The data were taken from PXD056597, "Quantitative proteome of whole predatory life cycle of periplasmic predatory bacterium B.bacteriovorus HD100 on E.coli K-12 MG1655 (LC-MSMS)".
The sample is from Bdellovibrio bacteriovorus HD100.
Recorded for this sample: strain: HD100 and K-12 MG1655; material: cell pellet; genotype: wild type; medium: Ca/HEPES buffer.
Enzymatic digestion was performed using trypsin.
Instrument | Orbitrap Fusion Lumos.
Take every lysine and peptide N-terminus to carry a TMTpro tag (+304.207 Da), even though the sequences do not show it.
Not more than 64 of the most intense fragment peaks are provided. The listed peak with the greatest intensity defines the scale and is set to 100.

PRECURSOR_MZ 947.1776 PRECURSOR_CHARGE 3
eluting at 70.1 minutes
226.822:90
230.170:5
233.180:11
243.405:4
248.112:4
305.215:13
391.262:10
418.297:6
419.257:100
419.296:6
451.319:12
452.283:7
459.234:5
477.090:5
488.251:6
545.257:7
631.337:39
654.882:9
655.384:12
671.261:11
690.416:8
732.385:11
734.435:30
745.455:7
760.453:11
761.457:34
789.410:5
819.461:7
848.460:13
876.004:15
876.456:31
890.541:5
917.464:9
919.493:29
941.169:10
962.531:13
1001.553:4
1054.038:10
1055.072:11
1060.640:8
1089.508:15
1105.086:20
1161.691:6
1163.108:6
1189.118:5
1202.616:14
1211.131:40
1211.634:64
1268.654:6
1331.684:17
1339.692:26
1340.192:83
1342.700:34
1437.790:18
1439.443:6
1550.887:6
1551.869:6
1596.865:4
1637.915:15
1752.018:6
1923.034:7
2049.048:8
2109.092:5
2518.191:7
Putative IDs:
  NPDTGQGDISIEFTGLRPGEK | very high, 99%
Modifications: only the fixed ones; Precursor error: +3.6 ppm; Explained intensity: 46%; Backbone bonds with an ion: 15 of 20; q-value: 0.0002; Taxon: Bdellovibrio bacteriovorus; Neutral mass: 2838.511 Da; Order not shown by the fragments: P2-D3, G7-D8, G15-L16, P18-E20
What each peak is:
* 419.257 = b1
* 1211.634 = y20(2+) 13C
* 1211.131 = y20(2+)
* 631.337 = b3
* 734.435 = y4
* 1105.086 = y18(2+)
* 1437.790 = y10
* 1089.508 = b8
* 876.004 = y13(2+)
* 1637.915 = y12
* 305.215 = intact tag
* 655.384 = y9(2+) 13C
* 451.319 = y1
* 732.385 = b4
* 391.262 = a1
* 941.169 = parent-H2O(3+)
* 654.882 = y9(2+)
* 917.464 = b6
* 1060.640 = y7
* 819.461 = y12(2+)
* 1923.034 = y15
* 1161.691 = y8
* 1550.887 = y11
* 789.410 = b5
* 890.541 = y5